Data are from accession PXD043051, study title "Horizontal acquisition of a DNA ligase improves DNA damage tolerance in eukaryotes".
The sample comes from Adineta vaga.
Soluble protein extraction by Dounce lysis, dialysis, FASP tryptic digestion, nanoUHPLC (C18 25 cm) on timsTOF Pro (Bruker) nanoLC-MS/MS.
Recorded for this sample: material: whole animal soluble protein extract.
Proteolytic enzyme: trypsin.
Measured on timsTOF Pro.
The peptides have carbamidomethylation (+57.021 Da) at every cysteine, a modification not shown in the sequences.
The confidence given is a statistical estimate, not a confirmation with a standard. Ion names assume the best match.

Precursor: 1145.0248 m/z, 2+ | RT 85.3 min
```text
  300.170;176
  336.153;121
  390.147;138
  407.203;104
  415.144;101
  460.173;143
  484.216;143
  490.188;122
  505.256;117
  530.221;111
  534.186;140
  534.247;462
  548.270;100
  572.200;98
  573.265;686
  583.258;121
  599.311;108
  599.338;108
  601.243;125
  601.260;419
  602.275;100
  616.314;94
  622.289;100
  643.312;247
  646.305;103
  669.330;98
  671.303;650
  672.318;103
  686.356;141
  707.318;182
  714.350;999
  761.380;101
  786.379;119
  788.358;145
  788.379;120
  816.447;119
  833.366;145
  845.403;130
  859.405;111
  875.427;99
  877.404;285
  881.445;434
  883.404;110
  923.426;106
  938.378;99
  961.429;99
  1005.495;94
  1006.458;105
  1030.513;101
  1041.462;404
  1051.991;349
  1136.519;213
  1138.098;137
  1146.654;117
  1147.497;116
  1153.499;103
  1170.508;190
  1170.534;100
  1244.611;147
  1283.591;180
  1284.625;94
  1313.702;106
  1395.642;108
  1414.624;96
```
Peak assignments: 300.17 internal WL | 530.22 internal DDWL | 534.25 y4+ | 573.27 a5+ | 583.26 b5-H2O+ | 601.26 b5+ | 671.30 y5+ | 714.35 b6+ | 788.36 y12++ | 859.41 b7-H2O+ | 877.40 b7+ | 881.45 y7+ | 1006.46 b8+ | 1041.46 y8+ | 1051.99 y16++ | 1136.52 p-NH3++ | 1153.50 y9-NH3+ | 1170.51 y9+ | 1283.59 y10+ | 1395.64 y11-NH3+
Interpretation: ADDWLLYELECPLHMNNR
Estimated probability: 90%
Competing matches: ADDWLLYEIECPIHMNNR - 10%
Mass alone cannot separate the I and L versions.
Chemical formula: C100H149N27O31S2
Share of listed intensity explained: 55%
Bond coverage: 10 of 17